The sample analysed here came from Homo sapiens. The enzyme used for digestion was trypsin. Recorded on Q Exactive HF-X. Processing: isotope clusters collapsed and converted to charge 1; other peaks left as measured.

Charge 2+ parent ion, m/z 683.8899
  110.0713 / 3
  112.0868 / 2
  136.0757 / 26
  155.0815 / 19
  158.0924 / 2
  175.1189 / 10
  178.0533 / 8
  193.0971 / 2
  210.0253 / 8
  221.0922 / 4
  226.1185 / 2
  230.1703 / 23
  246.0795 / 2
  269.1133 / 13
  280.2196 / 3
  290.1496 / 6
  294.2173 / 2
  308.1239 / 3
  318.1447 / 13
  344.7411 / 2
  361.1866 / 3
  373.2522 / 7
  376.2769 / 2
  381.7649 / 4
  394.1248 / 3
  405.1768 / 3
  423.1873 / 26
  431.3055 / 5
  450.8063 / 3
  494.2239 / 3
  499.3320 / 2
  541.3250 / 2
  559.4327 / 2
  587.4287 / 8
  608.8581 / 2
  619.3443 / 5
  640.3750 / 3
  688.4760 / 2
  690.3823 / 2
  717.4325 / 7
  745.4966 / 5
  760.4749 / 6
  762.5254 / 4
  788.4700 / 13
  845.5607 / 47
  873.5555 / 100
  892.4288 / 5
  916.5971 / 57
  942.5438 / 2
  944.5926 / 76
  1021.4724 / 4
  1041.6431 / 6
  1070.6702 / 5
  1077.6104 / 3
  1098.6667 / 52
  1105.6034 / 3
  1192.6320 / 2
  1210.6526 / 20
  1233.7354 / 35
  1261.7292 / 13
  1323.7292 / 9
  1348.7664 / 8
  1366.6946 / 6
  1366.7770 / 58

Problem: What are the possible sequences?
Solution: {"[+229.1629]-K[+229.1629]TGQAPGYS": "very high"}

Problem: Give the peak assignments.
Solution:
269.1133  y2
423.1873  y4
494.2239  y5
587.4287  b1
688.4760  b2
745.4966  b3
873.5555  b4
944.5926  b5
1041.6431  b6
1098.6667  b7
1261.7292  b8
308.1239  y3-H2O
405.1768  y4-H2O
541.3250  b7-NH3++
559.4327  a1
845.5607  a4
916.5971  a5
1070.6702  a7
1233.7354  a8
1366.7770  prec
155.0815  int. PG
193.0971  int. GY-CO
221.0922  int. GY
226.1185  int. APG
318.1447  int. PGY
136.0757  Y immonium
230.1703  intact tag

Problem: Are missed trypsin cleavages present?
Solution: Cleavage was missed after K1, for a total of 1.

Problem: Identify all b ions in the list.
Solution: b1, b2, b3, b4, b5, b6, b7 and b8.